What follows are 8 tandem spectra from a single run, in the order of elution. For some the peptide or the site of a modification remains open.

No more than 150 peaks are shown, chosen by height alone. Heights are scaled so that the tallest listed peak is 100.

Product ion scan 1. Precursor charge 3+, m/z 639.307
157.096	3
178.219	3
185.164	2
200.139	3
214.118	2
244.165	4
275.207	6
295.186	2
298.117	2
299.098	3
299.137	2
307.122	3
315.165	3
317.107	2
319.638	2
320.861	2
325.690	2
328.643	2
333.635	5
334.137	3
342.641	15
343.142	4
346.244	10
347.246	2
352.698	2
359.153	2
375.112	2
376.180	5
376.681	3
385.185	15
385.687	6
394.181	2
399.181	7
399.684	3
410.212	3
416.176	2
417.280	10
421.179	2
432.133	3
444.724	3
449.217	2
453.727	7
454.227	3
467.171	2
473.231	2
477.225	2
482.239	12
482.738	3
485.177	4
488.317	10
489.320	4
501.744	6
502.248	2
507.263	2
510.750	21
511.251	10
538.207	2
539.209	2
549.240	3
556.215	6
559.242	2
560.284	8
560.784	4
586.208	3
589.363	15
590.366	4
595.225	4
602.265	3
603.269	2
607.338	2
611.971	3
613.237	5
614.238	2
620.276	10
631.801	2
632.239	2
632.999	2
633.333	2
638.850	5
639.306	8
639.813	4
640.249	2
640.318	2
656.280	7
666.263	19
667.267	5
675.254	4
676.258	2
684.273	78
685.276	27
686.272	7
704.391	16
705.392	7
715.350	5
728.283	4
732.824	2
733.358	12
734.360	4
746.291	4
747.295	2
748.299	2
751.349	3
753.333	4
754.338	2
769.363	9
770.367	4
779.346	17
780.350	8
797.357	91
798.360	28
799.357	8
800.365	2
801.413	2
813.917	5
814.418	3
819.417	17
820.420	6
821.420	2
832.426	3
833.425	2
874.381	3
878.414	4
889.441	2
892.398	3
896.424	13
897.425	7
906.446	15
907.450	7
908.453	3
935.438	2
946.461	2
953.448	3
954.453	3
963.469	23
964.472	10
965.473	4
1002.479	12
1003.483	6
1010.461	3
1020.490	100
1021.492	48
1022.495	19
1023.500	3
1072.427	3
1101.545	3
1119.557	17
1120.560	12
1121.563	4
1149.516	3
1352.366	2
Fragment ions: 275.207 [y2], 346.244 [y3], 417.280 [y4], 488.317 [y5], 589.363 [y6], 295.186 [y6²⁺], 704.391 [y7], 352.698 [y7²⁺], 819.417 [y8], 410.212 [y8²⁺], 906.446 [y9], 453.727 [y9²⁺], 963.469 [y10], 482.239 [y10²⁺], 1020.490 [y11], 510.750 [y11²⁺], 1119.557 [y12], 560.284 [y12²⁺], 485.177 [b4], 556.215 [b5], 613.237 [b6], 307.122 [b6²⁺], 684.273 [b7], 342.641 [b7²⁺], 797.357 [b8], 399.181 [b8²⁺], 896.424 [b9], 953.448 [b10], 477.225 [b10²⁺], 1010.461 [b11], 801.413 [y8-H2O], 444.724 [y9-H2O²⁺], 473.231 [y10-H2O²⁺], 1002.479 [y11-H2O], 501.744 [y11-H2O²⁺], 1101.545 [y12-H2O], 421.179 [b4-CH4SO], 467.171 [b4-H2O], 538.207 [b5-H2O], 549.240 [b6-CH4SO], 595.225 [b6-H2O], 298.117 [b6-H2O²⁺], 620.276 [b7-CH4SO], 666.263 [b7-H2O], 333.635 [b7-H2O²⁺], 733.358 [b8-CH4SO], 779.346 [b8-H2O], 832.426 [b9-CH4SO], 878.414 [b9-H2O], 935.438 [b10-H2O], 656.280 [a7], 769.363 [a8], 639.306 [precursor³⁺], 157.096 [int. VG], 200.139 [int. AK], 214.118 [int. VGG], 315.165 [int. TAAA], 317.107 [int. GGSD], 359.153 [int. DTAA], 375.112 [int. GSDD], 334.137 [b7-H2O²⁺ 13C], 343.142 [b7²⁺ 13C], 347.246 [y3 13C], 399.684 [b8²⁺ 13C], 454.227 [y9²⁺ 13C], 482.738 [y10²⁺ 13C], 489.320 [y5 13C], 502.248 [y11-H2O²⁺ 13C], 511.251 [y11²⁺ 13C], 560.784 [y12²⁺ 13C], 590.366 [y6 13C], 614.238 [b6 13C], 667.267 [b7-H2O 13C], 685.276 [b7 13C], 705.392 [y7 13C], 734.360 [b8-CH4SO 13C], 770.367 [a8 13C], 780.350 [b8-H2O 13C], 798.360 [b8 13C], 799.357 [b8 13C2], 800.365 [b8 13C3], 820.420 [y8 13C], 821.420 [y8 13C2], 833.425 [b9-CH4SO 13C], 897.425 [b9 13C], 907.450 [y9 13C], 908.453 [y9 13C2], 954.453 [b10 13C], 964.472 [y10 13C], 965.473 [y10 13C2], 1003.483 [y11-H2O 13C], 1021.492 [y11 13C], 1022.495 [y11 13C2], 1023.500 [y11 13C3], 1120.560 [y12 13C], 1121.563 [y12 13C2]
Matches:
  (ac)-TM(ox)GHAGAIVGGSDDTAAAKK: 0.80
  (ac)-TMGH(ox)AGAIVGGSDDTAAAKK: 0.10
Too few site-determining ions to place the modification firmly.
Protein: Succinate--CoA ligase [ADP-forming] subunit alpha (sucD, A5FFV4); Observed mass: 1914.899 Da

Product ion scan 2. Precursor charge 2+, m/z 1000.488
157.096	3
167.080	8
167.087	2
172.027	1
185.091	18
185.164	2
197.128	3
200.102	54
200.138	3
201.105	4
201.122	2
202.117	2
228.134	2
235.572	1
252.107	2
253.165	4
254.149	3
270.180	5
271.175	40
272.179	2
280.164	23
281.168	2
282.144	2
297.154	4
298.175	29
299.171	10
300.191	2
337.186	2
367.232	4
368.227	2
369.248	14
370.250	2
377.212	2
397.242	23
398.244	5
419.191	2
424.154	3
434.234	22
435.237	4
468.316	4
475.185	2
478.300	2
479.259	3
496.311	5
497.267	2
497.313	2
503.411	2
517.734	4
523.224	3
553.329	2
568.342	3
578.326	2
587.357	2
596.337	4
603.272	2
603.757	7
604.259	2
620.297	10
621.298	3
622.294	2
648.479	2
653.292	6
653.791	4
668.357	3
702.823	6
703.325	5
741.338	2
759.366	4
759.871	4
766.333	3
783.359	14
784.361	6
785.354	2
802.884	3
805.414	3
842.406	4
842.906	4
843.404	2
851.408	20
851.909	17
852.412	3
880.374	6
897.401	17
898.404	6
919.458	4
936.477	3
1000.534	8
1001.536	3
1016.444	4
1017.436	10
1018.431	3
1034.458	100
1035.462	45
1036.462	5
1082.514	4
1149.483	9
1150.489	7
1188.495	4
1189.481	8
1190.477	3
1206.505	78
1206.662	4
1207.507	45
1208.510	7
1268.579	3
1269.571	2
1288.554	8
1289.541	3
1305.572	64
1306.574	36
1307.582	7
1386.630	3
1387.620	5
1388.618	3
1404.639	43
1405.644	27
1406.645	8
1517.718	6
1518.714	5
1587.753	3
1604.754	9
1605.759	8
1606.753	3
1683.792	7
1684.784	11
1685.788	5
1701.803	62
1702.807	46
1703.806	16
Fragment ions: 377.212 [y3], 434.234 [y4], 620.297 [y6], 783.359 [y7], 897.401 [y8], 1034.458 [y9], 1149.483 [y10], 1206.505 [y11], 603.757 [y11²⁺], 1305.572 [y12], 653.292 [y12²⁺], 1404.639 [y13], 702.823 [y13²⁺], 1517.718 [y14], 759.366 [y14²⁺], 1604.754 [y15], 802.884 [y15²⁺], 1701.803 [y16], 851.408 [y16²⁺], 200.102 [b3], 299.171 [b4], 596.337 [b7], 603.272 [y6-NH3], 766.333 [y7-NH3], 880.374 [y8-NH3], 1016.444 [y9-H2O], 1017.436 [y9-NH3], 1188.495 [y11-H2O], 1189.481 [y11-NH3], 1288.554 [y12-NH3], 1386.630 [y13-H2O], 1387.620 [y13-NH3], 1683.792 [y16-H2O], 1684.784 [y16-NH3], 842.406 [y16-H2O²⁺], 578.326 [b7-H2O], 271.175 [a4], 568.342 [a7], 157.096 [int. GV], 167.080 [int. PS-H2O], 185.091 [int. PS], 197.128 [int. VP], 201.122 [int. SI], 228.134 [int. AGV], 252.107 [int. HN], 254.149 [int. GVP], 280.164 [int. PSI-H2O], 298.175 [int. PSI], 300.191 [int. SIV], 369.248 [int. IVVG], 397.242 [int. VPSI], 424.154 [int. GDHN], 496.311 [int. PSIVV], 553.329 [int. PSIVVG], 201.105 [b3 13C], 272.179 [a4 13C], 281.168 [int. PSI-H2O 13C], 370.250 [int. IVVG 13C], 398.244 [int. VPSI 13C], 435.237 [y4 13C], 497.313 [int. PSIVV 13C], 604.259 [y11²⁺ 13C], 621.298 [y6 13C], 653.791 [y12²⁺ 13C], 703.325 [y13²⁺ 13C], 759.871 [y14²⁺ 13C], 784.361 [y7 13C], 842.906 [y16-H2O²⁺ 13C], 843.404 [y16-H2O²⁺ 13C2], 851.909 [y16²⁺ 13C], 852.412 [y16²⁺ 13C2], 898.404 [y8 13C], 1018.431 [y9-NH3 13C], 1035.462 [y9 13C], 1036.462 [y9 13C2], 1150.489 [y10 13C], 1190.477 [y11-NH3 13C], 1207.507 [y11 13C], 1208.510 [y11 13C2], 1306.574 [y12 13C], 1307.582 [y12 13C2], 1388.618 [y13-NH3 13C], 1405.644 [y13 13C], 1406.645 [y13 13C2], 1518.714 [y14 13C], 1605.759 [y15 13C], 1606.753 [y15 13C2], 1685.788 [y16-NH3 13C], 1702.807 [y16 13C], 1703.806 [y16 13C2]
Matches:
  AAGVPSIVVGDHNYGEGSSR(me2): 0.85
Formula: C85H134N26O30; Bonds covered: 14 of 19; Protein: Aconitate hydratase A (Fjoh_1952, A5FII8); Observed mass: 1998.961 Da

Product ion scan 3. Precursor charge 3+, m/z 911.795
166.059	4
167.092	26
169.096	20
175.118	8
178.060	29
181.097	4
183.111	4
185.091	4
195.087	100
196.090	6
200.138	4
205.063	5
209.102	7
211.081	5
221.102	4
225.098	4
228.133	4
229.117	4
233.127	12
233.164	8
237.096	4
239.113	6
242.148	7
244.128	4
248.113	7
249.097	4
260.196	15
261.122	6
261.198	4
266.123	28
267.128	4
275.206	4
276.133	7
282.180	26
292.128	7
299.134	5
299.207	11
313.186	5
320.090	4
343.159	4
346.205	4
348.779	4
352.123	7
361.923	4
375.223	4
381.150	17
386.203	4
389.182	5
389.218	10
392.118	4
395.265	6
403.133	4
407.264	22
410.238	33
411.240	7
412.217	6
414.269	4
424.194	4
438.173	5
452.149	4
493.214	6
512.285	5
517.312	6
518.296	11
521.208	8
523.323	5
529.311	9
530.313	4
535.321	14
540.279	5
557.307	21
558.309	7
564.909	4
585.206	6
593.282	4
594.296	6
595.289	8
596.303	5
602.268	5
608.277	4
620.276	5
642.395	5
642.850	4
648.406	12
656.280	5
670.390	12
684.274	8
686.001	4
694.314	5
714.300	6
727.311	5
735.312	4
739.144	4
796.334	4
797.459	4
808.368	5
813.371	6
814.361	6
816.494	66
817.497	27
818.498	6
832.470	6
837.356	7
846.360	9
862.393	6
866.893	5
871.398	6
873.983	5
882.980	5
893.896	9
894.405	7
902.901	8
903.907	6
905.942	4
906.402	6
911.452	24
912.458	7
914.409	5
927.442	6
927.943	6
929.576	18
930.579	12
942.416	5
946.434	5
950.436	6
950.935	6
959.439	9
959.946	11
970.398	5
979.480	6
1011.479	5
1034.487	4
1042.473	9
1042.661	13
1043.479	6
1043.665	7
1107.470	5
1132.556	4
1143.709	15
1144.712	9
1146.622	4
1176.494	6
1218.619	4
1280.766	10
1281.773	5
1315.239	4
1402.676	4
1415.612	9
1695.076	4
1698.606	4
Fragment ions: 260.196 [y2], 407.264 [y3], 535.321 [y4], 648.406 [y5], 816.494 [y7], 929.576 [y8], 1042.661 [y9], 1143.709 [y10], 1280.766 [y11], 195.087 [b2], 266.123 [b3], 381.150 [b4], 438.173 [b5], 585.206 [b6], 684.274 [b7], 970.398 [b11], 727.311 [b15²⁺], 846.360 [b17²⁺], 902.901 [b18²⁺], 959.439 [b19²⁺], 517.312 [y4-H2O], 518.296 [y4-NH3], 873.983 [y15-NH3²⁺], 248.113 [b3-H2O], 521.208 [b6-CH4SO], 620.276 [b7-CH4SO], 906.402 [b11-CH4SO], 837.356 [b17-H2O²⁺], 893.896 [b18-H2O²⁺], 950.436 [b19-H2O²⁺], 1034.487 [b21-H2O²⁺], 167.092 [a2], 656.280 [a7], 169.096 [int. PA], 205.063 [int. GM(ox)], 209.102 [int. HA], 221.102 [int. HT-H2O], 225.098 [int. AH(ox)], 239.113 [int. HT], 242.148 [int. LQ], 244.128 [int. VSG], 276.133 [int. QF], 282.180 [int. LPA], 313.186 [int. ALQ], 320.090 [int. DGM(ox)], 389.218 [int. LQF], 395.265 [int. ILPA], 410.238 [int. PALQ], 557.307 [int. PALQF], 670.390 [int. PALQFI], 196.090 [b2 13C], 261.198 [y2 13C], 267.128 [b3 13C], 411.240 [int. PALQ 13C], 558.309 [int. PALQF 13C], 817.497 [y7 13C], 818.498 [y7 13C2], 894.405 [b18-H2O²⁺ 13C], 930.579 [y8 13C], 950.935 [b19-H2O²⁺ 13C], 959.946 [b19²⁺ 13C], 1043.665 [y9 13C], 1144.712 [y10 13C], 1281.773 [y11 13C]
Matches:
  GHADGM(ox)VSGAAH(ox)TTQHTILPALQFIK: 0.65
Observed mass: 2732.363 Da

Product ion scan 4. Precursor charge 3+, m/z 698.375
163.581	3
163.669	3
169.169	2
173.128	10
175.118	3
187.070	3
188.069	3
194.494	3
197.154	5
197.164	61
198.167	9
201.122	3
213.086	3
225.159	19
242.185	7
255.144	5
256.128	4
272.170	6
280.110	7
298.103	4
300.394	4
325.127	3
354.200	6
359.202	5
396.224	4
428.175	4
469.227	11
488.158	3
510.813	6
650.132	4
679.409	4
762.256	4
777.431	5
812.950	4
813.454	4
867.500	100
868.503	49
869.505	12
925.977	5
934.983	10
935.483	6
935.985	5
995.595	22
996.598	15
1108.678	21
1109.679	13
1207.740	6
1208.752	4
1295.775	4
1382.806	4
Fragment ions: 175.118 [y1], 272.170 [y2], 359.202 [y3], 867.500 [y8], 995.595 [y9], 1108.678 [y10], 1207.740 [y11], 777.431 [y15²⁺], 812.950 [y16²⁺], 934.983 [y18²⁺], 225.159 [b2], 354.200 [b3], 469.227 [b4], 255.144 [y2-NH3], 925.977 [y18-H2O²⁺], 197.164 [a2], 173.128 [int. IS-CO], 187.070 [int. DA], 201.122 [int. IS], 242.185 [int. LK], 396.224 [int. PGQI], 198.167 [a2 13C], 813.454 [y16²⁺ 13C], 868.503 [y8 13C], 869.505 [y8 13C2], 935.483 [y18²⁺ 13C], 935.985 [y18²⁺ 13C2], 996.598 [y9 13C], 1109.679 [y10 13C], 1208.752 [y11 13C]
Matches:
  (+26)-VVEDAGDSSVLKPGQIISPR: 0.85
Bonds covered: 11 of 19; Protein: DNA-directed RNA polymerase subunit beta' (rpoC, A5FIJ4); Observed mass: 2092.103 Da

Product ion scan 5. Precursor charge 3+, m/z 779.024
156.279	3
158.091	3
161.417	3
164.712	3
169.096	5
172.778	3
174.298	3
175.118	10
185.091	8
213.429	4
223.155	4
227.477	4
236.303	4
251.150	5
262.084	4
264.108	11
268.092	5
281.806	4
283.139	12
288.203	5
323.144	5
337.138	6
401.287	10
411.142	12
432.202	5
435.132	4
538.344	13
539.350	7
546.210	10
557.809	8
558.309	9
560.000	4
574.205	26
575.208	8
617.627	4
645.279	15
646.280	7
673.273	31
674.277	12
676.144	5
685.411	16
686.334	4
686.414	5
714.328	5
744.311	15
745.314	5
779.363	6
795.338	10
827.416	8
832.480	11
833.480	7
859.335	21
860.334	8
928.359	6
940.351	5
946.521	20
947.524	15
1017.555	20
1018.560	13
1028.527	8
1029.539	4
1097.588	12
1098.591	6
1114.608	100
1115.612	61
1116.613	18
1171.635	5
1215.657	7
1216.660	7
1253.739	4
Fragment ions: 175.118 [y1], 288.203 [y2], 401.287 [y3], 538.344 [y4], 685.411 [y5], 832.480 [y6], 946.521 [y7], 1017.555 [y8], 1114.608 [y9], 557.809 [y9²⁺], 1215.657 [y10], 411.142 [b3], 574.205 [b4], 673.273 [b5], 337.138 [b5²⁺], 744.311 [b6], 859.335 [b7], 158.091 [y1-NH3], 1097.588 [y9-NH3], 546.210 [a4], 645.279 [a5], 169.096 [int. PA], 223.155 [int. HL-CO], 251.150 [int. HL], 262.084 [int. C(cam)T], 283.139 [int. PAN], 432.202 [int. FFH], 714.328 [int. PANFFH], 539.350 [y4 13C], 558.309 [y9²⁺ 13C], 575.208 [b4 13C], 646.280 [a5 13C], 674.277 [b5 13C], 686.414 [y5 13C], 745.314 [b6 13C], 833.480 [y6 13C], 860.334 [b7 13C], 947.524 [y7 13C], 1018.560 [y8 13C], 1098.591 [y9-NH3 13C], 1115.612 [y9 13C], 1116.613 [y9 13C2], 1216.660 [y10 13C]
Matches:
  (fo)-HNMYVADC(cam)TTPANFFHLLR: 0.90
Formula: C104H151N29O29S2; Bonds covered: 15 of 18; Protein: oxoglutarate dehydrogenase (succinyl-transferring) (kgd, A5FKI2); Observed mass: 2334.050 Da

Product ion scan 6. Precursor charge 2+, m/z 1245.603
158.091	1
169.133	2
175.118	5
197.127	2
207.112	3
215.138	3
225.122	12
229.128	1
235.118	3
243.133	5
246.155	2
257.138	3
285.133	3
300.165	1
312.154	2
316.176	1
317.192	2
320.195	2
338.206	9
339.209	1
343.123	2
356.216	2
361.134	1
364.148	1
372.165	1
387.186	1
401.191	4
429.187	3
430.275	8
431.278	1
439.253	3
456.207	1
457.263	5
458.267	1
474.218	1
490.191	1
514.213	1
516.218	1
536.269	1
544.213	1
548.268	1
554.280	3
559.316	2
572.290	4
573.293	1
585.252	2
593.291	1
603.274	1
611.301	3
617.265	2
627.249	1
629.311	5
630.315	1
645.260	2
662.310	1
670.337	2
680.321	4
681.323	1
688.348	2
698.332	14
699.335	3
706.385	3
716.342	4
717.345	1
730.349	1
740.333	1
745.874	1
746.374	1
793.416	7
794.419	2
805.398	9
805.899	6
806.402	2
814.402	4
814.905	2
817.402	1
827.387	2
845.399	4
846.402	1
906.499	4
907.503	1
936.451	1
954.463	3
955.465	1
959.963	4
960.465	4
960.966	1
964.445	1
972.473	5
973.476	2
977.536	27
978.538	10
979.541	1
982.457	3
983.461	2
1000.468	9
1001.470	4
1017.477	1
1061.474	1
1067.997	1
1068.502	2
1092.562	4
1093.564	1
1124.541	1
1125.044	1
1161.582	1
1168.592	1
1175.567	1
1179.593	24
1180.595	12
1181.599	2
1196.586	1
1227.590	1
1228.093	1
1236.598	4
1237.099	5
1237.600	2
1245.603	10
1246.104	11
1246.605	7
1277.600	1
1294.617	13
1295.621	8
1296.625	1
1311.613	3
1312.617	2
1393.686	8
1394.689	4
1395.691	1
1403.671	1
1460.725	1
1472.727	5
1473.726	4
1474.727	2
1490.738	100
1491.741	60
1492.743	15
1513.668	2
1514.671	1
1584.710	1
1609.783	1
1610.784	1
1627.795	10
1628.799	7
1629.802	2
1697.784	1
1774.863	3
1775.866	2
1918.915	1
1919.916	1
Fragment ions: 175.118 [y1], 246.155 [y2], 317.192 [y3], 430.275 [y4], 559.316 [y5], 706.385 [y6], 793.416 [y7], 906.499 [y8], 977.536 [y9], 1092.562 [y10], 1179.593 [y11], 1294.617 [y12], 1393.686 [y13], 1490.738 [y14], 745.874 [y14²⁺], 1627.795 [y15], 814.402 [y15²⁺], 1774.863 [y16], 1918.915 [y18], 959.963 [y18²⁺], 1017.477 [y19²⁺], 1067.997 [y20²⁺], 1124.541 [y21²⁺], 243.133 [b2], 356.216 [b3], 457.263 [b4], 572.290 [b5], 629.311 [b6], 716.342 [b7], 1000.468 [b9], 1196.586 [b11], 1311.613 [b12], 1513.668 [b14], 1584.710 [b15], 1697.784 [b16], 158.091 [y1-NH3], 229.128 [y2-NH3], 300.165 [y3-NH3], 1161.582 [y11-H2O], 1277.600 [y12-NH3], 688.348 [y13-H2O²⁺], 1472.727 [y14-H2O], 1609.783 [y15-H2O], 805.398 [y15-H2O²⁺], 225.122 [b2-H2O], 338.206 [b3-H2O], 439.253 [b4-H2O], 554.280 [b5-H2O], 611.301 [b6-H2O], 698.332 [b7-H2O], 845.399 [b8-H2O], 982.457 [b9-H2O], 215.138 [a2], 972.473 [a9], 1168.592 [a11], 1236.598 [precursor-H2O²⁺], 1245.603 [precursor²⁺], 169.133 [int. PV-CO], 197.127 [int. PV], 235.118 [int. HP], 257.138 [int. FH-CO], 285.133 [int. FH], 312.154 [int. PVD], 361.134 [int. TDGS], 364.148 [int. SFE], 372.165 [int. SFH], 387.186 [int. LTDG], 429.187 [int. GSFH], 514.213 [int. PVDSD], 585.252 [int. PVDSDA], 339.209 [b3-H2O 13C], 431.278 [y4 13C], 458.267 [b4 13C], 573.293 [b5 13C], 630.315 [b6 13C], 699.335 [b7-H2O 13C], 717.345 [b7 13C], 746.374 [y14²⁺ 13C], 794.419 [y7 13C], 805.899 [y15-H2O²⁺ 13C], 806.402 [y15-H2O²⁺ 13C2], 814.905 [y15²⁺ 13C], 846.402 [b8-H2O 13C], 907.503 [y8 13C], 960.465 [y18²⁺ 13C], 960.966 [y18²⁺ 13C2], 973.476 [a9 13C], 978.538 [y9 13C], 979.541 [y9 13C2], 983.461 [b9-H2O 13C], 1001.470 [b9 13C], 1068.502 [y20²⁺ 13C], 1093.564 [y10 13C], 1125.044 [y21²⁺ 13C], 1180.595 [y11 13C], 1181.599 [y11 13C2], 1237.099 [precursor-H2O²⁺ 13C], 1237.600 [precursor-H2O²⁺ 13C2], 1246.104 [precursor²⁺ 13C], 1246.605 [precursor²⁺ 13C2], 1295.621 [y12 13C], 1296.625 [y12 13C2], 1312.617 [b12 13C], 1394.689 [y13 13C], 1395.691 [y13 13C2], 1473.726 [y14-H2O 13C], 1474.727 [y14-H2O 13C2], 1491.741 [y14 13C], 1492.743 [y14 13C2], 1514.671 [b14 13C], 1610.784 [y15-H2O 13C], 1628.799 [y15 13C], 1629.802 [y15 13C2], 1775.866 [y16 13C], 1919.916 [y18 13C]
Matches:
  (ac)-VTLTDGSFHPVDSDALSFELAAR: 0.85
Formula: C110H168N28O38; Bonds covered: 21 of 22; Protein: Elongation factor G (fusA, A5FMY3); Observed mass: 2489.191 Da

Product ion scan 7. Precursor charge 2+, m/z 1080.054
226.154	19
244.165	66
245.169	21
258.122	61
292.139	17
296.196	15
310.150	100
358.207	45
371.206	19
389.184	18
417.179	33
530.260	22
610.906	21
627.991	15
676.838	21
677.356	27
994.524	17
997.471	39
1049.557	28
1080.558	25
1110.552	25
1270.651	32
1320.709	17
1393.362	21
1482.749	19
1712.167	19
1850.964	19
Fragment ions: 244.165 [y2], 358.207 [y3], 677.356 [y6], 1049.557 [y10], 1320.709 [y13], 310.150 [b3], 997.471 [b10], 1110.552 [b11], 1482.749 [b15], 226.154 [y2-H2O], 292.139 [b3-H2O], 417.179 [int. PM(diox)GV], 530.260 [int. PM(diox)GVL], 245.169 [y2 13C]
Matches:
  TAHPM(diox)GVLSALTSALTAFNPK: 0.35
Observed mass: 2158.093 Da

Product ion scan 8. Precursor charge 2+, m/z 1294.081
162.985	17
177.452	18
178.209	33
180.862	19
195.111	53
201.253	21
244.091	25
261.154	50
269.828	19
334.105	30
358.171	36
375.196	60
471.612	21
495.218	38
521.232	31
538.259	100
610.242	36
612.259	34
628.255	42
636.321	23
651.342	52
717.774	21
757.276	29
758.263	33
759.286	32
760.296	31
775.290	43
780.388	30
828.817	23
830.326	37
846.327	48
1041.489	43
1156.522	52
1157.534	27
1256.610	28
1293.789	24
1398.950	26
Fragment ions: 261.154 [y3], 375.196 [y4], 538.259 [y5], 651.342 [y6], 780.388 [y7], 1041.489 [y9], 1156.522 [y10], 628.255 [b6], 775.290 [b7], 846.327 [b8], 358.171 [y4-NH3], 521.232 [y5-NH3], 195.111 [b2-H2O], 495.218 [b5-H2O], 610.242 [b6-H2O], 757.276 [b7-H2O], 758.263 [b7-NH3], 244.091 [int. NE], 334.105 [int. ADM(ox)], 1157.534 [y10 13C]
Matches:
  (ac)-LGDNADM(ox)AMIELVDFNELYNGGK: 0.35
Observed mass: 2586.147 Da

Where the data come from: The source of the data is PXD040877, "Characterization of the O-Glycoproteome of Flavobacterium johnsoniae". Source organism: Flavobacterium johnsoniae UW101. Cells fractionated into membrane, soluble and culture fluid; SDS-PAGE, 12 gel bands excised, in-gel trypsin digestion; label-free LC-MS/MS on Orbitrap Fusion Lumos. Sample details: strain: UW101; material: soluble fraction; extract: SDS-PAGE gel bands, trypsin digest. enzyme=trypsin. Tandem mass spectra were obtained on Orbitrap Fusion Lumos.